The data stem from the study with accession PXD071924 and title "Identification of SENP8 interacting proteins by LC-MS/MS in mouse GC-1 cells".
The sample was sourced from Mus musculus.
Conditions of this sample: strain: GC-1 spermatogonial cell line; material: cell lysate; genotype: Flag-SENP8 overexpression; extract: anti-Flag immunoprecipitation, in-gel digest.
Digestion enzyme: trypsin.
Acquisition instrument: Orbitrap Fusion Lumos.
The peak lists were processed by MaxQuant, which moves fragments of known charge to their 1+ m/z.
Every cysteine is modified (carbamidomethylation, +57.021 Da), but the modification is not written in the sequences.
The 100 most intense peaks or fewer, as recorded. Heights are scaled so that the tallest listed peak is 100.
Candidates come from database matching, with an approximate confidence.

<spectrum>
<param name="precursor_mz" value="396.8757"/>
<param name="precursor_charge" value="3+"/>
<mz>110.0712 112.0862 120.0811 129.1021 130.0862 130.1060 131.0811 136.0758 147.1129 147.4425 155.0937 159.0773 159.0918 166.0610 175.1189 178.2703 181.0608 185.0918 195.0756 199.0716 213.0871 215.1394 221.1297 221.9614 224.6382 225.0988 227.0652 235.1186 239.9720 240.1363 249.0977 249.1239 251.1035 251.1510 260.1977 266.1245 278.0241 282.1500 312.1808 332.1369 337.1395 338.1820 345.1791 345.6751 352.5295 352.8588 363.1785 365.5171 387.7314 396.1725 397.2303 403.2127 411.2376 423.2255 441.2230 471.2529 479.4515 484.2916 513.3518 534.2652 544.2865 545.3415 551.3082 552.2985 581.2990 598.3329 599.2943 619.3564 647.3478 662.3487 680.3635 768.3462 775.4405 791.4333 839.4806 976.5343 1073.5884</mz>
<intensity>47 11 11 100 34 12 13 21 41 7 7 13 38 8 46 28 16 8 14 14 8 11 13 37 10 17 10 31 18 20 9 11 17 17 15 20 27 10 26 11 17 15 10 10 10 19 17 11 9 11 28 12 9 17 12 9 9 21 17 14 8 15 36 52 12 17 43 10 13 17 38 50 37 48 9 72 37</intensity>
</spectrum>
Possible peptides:
1) DPHQLNSHLK, 0.99
Modified residues: none
Precursor error: +0.5 ppm
Bonds covered: 7 of 9
Observed mass: 1187.605 Da
Annotation: H immonium (110.0712), y1-H2O (129.1021), y1-NH3 (130.0862), y1-H2O+i (130.1060), y1 (147.1129), a2 (185.0918), b2-H2O (195.0756), b2 (213.0871), y2 (260.1977), b3-H2O (332.1369), int. SHL (338.1820), int. PHQ (363.1785), y7-H2O^2 (411.2376), y4 (484.2916), y5-NH3 (581.2990), y5 (598.3329), y7 (839.4806), y8 (976.5343), y9 (1073.5884)